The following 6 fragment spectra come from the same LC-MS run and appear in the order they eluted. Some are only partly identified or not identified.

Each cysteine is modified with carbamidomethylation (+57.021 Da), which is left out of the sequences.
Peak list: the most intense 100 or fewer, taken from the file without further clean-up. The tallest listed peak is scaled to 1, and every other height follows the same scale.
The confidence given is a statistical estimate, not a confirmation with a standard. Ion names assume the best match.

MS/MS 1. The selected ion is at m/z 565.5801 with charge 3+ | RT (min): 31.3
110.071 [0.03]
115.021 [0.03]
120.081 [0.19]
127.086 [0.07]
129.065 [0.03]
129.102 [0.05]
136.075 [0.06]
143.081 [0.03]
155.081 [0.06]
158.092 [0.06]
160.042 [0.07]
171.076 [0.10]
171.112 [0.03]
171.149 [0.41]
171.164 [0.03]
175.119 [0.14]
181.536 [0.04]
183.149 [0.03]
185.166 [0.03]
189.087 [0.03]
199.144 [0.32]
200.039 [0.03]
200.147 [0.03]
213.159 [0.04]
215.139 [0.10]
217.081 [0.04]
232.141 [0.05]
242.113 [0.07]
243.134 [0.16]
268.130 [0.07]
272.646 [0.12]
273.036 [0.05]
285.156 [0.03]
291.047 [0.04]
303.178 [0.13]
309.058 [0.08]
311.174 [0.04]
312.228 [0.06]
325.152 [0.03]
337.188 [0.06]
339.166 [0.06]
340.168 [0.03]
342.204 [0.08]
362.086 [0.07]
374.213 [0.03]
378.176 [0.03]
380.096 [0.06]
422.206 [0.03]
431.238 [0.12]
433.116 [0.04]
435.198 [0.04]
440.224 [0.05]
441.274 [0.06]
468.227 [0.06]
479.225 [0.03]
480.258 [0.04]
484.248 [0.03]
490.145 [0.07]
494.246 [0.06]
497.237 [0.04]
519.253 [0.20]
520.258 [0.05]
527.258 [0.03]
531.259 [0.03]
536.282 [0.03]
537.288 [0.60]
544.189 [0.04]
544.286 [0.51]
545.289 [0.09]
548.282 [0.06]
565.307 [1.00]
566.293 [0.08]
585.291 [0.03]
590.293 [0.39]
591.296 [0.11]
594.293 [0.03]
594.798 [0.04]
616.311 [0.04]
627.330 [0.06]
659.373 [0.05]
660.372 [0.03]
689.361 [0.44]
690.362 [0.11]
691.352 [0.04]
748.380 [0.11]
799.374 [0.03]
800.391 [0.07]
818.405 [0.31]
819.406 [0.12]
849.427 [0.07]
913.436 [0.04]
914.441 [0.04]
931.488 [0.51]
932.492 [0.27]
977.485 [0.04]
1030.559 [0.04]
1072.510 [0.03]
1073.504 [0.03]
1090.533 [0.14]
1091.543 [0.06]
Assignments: none made
Best hit: none found
Some peaks fit a peptide that may have been co-isolated: VVLEVASEAGR/2 at m/z 565.31, with y1 175.119, b2 199.144, y2 232.141, y3 303.178, b3 312.228, b4 441.274, y5 519.253, y6 590.293, y7 689.361, y8 818.405, y9 931.488, y10 1030.559

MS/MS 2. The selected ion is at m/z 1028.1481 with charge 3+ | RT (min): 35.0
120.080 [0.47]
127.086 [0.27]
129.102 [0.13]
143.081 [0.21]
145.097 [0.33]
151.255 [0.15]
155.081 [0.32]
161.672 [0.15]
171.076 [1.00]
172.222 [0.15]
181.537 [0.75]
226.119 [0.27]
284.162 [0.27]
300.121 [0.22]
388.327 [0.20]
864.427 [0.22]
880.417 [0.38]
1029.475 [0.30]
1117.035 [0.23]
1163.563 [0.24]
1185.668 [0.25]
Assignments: none made
Best hit: no reliable match

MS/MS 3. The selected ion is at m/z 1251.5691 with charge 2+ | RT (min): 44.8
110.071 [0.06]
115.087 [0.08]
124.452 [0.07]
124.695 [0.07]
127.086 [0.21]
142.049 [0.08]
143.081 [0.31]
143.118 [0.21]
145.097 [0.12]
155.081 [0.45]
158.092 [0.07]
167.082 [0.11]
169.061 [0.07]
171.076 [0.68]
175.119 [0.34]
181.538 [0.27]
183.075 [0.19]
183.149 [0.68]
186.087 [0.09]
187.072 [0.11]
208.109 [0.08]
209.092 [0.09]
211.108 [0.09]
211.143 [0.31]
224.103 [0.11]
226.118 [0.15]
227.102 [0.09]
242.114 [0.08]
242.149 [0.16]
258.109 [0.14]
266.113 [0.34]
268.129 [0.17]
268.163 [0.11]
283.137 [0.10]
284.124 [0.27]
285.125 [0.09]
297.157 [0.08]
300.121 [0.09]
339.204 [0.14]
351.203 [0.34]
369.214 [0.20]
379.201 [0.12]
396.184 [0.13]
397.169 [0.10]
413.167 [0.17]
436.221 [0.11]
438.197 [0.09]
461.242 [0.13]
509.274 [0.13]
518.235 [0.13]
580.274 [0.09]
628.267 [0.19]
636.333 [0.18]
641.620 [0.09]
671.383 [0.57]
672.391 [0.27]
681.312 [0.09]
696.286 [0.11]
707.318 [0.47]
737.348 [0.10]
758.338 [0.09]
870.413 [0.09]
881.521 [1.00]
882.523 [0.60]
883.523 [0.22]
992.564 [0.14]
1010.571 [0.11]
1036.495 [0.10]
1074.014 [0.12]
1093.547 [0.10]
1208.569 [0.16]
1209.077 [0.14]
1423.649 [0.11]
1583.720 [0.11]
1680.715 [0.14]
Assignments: none made
Best hit: unidentified

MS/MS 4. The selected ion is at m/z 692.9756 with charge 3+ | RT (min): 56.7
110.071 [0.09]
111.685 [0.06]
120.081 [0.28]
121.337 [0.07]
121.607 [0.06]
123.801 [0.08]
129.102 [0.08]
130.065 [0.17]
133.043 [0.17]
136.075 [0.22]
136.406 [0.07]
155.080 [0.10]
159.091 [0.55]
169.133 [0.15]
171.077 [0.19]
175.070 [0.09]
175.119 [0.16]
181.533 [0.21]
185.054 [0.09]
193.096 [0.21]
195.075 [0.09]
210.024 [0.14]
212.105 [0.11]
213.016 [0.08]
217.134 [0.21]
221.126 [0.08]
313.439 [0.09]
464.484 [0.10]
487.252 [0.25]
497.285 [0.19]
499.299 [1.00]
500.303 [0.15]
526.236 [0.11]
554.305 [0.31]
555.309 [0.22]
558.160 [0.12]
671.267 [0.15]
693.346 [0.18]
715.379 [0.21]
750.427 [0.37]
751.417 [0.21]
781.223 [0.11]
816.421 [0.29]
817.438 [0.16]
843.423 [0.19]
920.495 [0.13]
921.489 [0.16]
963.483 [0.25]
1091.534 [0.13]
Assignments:
immonium F: 120.081
immonium C(cam): 133.043
immonium W: 159.091
y1: 175.119
b2-17: 195.075
b2: 212.105
y4: 499.299
y4+i: 500.303
b7: 671.267
y6: 715.379
y7: 816.421
y8: 963.483
Best hit: NPDGAESPWCFTTDPNIR (probable, 90%)

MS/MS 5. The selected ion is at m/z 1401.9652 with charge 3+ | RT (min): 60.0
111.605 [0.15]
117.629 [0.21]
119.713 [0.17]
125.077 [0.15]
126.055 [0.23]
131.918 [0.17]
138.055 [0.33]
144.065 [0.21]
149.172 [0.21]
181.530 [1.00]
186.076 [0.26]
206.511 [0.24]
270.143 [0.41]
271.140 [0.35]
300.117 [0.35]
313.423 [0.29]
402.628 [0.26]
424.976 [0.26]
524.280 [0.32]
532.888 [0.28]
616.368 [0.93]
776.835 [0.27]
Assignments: none made
Best hit: unknown

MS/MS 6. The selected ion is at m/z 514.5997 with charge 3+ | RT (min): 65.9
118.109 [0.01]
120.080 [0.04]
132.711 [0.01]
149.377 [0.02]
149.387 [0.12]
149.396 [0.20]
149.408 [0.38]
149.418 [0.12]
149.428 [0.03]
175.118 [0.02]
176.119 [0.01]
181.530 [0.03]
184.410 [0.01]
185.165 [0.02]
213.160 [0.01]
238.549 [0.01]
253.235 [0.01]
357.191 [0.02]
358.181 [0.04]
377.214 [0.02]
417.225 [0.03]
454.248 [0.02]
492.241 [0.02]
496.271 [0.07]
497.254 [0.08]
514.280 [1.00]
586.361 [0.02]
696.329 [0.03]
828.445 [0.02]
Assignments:
immonium F: 120.080
y1: 175.118
a2: 185.165
b2: 213.160
y3: 377.214
y4: 492.241
y6: 696.329
b7-18: 828.445
Best hit: IVEYLDIGFDTTR (probable, 90%)

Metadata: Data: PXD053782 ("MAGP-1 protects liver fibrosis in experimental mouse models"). The sample was prepared from Mus musculus. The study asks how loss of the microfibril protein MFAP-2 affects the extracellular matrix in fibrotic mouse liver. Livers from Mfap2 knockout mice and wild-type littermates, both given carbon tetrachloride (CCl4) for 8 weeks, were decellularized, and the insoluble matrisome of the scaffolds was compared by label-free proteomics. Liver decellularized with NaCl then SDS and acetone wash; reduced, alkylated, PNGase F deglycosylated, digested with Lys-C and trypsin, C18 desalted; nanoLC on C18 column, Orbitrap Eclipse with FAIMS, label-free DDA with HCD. Sample details: material: liver extracellular matrix scaffold; genotype: wild type (Mfap2+/+ littermate); treatment: carbon tetrachloride (CCl4) injection; time: 8 weeks of CCl4; extract: decellularized insoluble matrix, in-solution digest. Proteins were proteolysed with trypsin. Fragmentation by HCD.